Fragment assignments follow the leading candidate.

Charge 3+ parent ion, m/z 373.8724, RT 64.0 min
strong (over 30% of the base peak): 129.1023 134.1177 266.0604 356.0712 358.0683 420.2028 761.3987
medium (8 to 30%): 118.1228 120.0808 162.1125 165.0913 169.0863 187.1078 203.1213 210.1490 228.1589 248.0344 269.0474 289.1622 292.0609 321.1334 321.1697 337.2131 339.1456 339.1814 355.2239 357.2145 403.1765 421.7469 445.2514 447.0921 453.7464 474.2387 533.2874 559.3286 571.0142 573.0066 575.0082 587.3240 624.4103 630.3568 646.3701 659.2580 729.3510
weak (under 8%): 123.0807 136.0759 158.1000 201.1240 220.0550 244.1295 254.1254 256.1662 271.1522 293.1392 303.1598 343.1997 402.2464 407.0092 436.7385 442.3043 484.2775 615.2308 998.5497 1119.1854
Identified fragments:
ion	m/z
y3	420.2028
y4	533.2874
y5	646.3701
y6	761.3987
y7(2+)	445.2514
b4	474.2387
b5	587.3240
y3-NH3	403.1765
y7-NH3(2+)	436.7385
a2	203.1213
a5	559.3286
internal-VKD	343.1997
internal-KDL	357.2145
Best hit: MVKDLINRM [0.99]
Modified residues: none
Molecular formula: C47H86N14O13S2
Theoretical neutral mass: 1118.5940 Da
Bonds covered: 5 of 8
Protein: Vigilin (HDLBP, Q00341)
Taxon: Homo sapiens
Residues whose order the peaks leave open: M1-V2, N7-M9

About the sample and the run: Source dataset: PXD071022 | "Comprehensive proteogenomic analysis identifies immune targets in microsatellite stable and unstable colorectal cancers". The sample originates from Homo sapiens. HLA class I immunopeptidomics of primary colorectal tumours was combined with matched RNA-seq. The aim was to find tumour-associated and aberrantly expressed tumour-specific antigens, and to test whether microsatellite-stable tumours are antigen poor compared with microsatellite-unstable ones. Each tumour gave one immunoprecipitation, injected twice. Sample details: material: primary tumor tissue (colon); clinical group: colorectal adenocarcinoma; extract: HLA class I peptides (W6/32 immunoprecipitation). Enzyme field: none; sample not digested. Source instrument: Orbitrap Ascend.